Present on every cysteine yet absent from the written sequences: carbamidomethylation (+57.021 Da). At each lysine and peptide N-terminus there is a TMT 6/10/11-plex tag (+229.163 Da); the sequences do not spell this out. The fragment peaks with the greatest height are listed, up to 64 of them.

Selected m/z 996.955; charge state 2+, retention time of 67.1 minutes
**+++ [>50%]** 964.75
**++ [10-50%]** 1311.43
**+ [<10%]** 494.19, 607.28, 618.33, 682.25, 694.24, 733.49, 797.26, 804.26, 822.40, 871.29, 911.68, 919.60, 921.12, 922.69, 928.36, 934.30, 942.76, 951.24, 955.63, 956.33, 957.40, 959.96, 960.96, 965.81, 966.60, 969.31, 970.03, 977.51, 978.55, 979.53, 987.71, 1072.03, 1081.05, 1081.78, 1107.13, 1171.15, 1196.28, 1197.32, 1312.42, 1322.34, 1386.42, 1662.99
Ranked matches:
* TYISQVCDDTM(ox)VCR (confidence 99%)
Elemental formula: C78[13C]4H134N21[15N]O29S3
Monoisotopic mass: 1991.8954 Da
Bond coverage: 5 of 13
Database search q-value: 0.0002
Species: Homo sapiens
Stretches of unproven order: T1-Y2, S4-Q5, V6-D8, T10-R14
Fragment ions: 494.19 is b2; 607.28 is b3; 682.25 is y5; 797.26 is y6; 822.40 is b5; 987.71 is parent-18(2+); 1311.43 is b9; 1312.42 is b9 iso1; 1386.42 is y11

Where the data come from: Organism(s): Homo sapiens. The sample: run type: fraction series; material: hiPSC-derived pancreatic endocrine cells and adult pancreatic islets (mixed in TMT pool); extract: basic pH reversed-phase peptide fraction. Proteins were digested with trypsin. Tandem mass spectra were obtained on Orbitrap Fusion by means of CID fragmentation. Fragments were measured at unit resolution, so match them within 0.5 m/z.